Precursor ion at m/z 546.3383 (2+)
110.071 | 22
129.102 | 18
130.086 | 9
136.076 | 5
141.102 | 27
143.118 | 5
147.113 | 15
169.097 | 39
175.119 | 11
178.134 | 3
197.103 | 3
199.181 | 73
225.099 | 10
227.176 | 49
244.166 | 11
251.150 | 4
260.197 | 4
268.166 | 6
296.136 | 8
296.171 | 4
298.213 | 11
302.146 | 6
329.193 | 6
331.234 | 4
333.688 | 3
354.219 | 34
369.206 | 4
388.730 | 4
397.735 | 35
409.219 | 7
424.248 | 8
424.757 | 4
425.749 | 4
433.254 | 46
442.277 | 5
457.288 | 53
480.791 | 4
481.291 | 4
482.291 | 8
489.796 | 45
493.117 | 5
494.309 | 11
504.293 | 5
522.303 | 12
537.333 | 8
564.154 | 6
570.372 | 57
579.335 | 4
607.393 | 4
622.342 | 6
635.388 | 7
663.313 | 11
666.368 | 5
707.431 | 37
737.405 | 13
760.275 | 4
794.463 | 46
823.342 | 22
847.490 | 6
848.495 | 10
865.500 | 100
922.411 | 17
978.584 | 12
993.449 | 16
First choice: ILASHLGRPK (99%)
Theoretical neutral mass: 1090.6611 Da
Error: +0.9 ppm
Share of listed intensity explained: 75%
Neutral mass: 1090.662 Da
Stretches of unproven order: G7-R8
Ion assignments:
147.113,y1
244.166,y2
457.288,y4
570.372,y5
707.431,y6
354.219,y6++
794.463,y7
397.735,y7++
865.500,y8
433.254,y8++
978.584,y9
489.796,y9++
227.176,b2
298.213,b3
522.303,b5
635.388,b6
424.757,b8++
129.102,y1-H2O
130.086,y1-NH3
388.730,y7-H2O++
847.490,y8-H2O
424.248,y8-H2O++
480.791,y9-H2O++
504.293,b5-H2O
199.181,a2
494.309,a5
607.393,a6
537.333,prec-H2O++
197.103,int(SH-CO)
225.099,int(SH)
251.150,int(HL)
296.136,int(ASH)
409.219,int(LASH)
110.071,immonium H
481.291,y9-H2O++ 13C

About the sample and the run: Enzymatic digestion was performed using trypsin. How were the spectra acquired? On Orbitrap Exploris 480, using HCD.